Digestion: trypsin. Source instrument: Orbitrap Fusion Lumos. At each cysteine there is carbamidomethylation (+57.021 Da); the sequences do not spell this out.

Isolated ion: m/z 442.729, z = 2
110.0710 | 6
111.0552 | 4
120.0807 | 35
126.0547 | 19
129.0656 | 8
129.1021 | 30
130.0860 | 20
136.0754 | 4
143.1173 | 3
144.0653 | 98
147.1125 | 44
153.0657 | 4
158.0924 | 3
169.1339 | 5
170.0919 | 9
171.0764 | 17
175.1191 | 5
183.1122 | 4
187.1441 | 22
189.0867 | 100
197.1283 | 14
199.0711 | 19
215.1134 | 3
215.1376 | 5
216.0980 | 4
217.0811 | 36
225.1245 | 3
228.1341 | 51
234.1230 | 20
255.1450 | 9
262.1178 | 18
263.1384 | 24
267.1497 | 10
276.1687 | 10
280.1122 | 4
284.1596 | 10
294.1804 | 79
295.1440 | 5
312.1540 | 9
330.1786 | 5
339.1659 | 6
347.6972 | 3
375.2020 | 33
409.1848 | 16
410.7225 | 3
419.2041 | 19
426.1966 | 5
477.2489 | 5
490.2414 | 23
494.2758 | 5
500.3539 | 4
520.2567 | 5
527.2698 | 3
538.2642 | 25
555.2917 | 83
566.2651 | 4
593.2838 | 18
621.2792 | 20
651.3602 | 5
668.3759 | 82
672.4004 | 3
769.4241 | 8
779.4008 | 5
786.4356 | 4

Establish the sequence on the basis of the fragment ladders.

Converting the precursor at m/z 442.729 (2+) to neutral mass gives 883.443 Da.

y ions in order from the C-terminus, measured from water plus a proton (19.018):
y1 147.1125: +128.0947 = K
y2 294.1804: +147.0679 = F
y4 555.2917: +261.1113 = a gap that may be F + N (this step gives no order)
y5 668.3759: +113.0842 = L/I
y6 769.4241: +101.0482 = T
Last y ion to whole peptide (MH+): 115.03 = D

These singly charged ions give only part of the sequence: DTL[gap 261.1113]FK. Mass does not tell L from I, so L stands for either.

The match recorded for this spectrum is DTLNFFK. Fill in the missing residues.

The gap of 261.1113 is NF, calculated 261.111.
The peptide's calculated mass is 883.444 Da.

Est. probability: 99%
Marked peaks: 120.0807 = immonium F | 129.1021 = y1-H2O | 130.0860 = y1-NH3 | 147.1125 = y1 | 187.1441 = int TL-CO | 189.0867 = a2 | 197.1283 = int TL-H2O | 199.0711 = b2-H2O | 215.1376 = int TL | 217.0811 = b2 | 228.1341 = int LN | 234.1230 = int NF-CO | 262.1178 = int NF | 267.1497 = int FF-CO | 276.1687 = y2-H2O | 294.1804 = y2 | 295.1440 = int FF | 312.1540 = b3-H2O | 375.2020 = int LNF | 409.1848 = int NFF | 426.1966 = b4-H2O | 538.2642 = y4-NH3 | 555.2917 = y4 | 668.3759 = y5 | 769.4241 = y6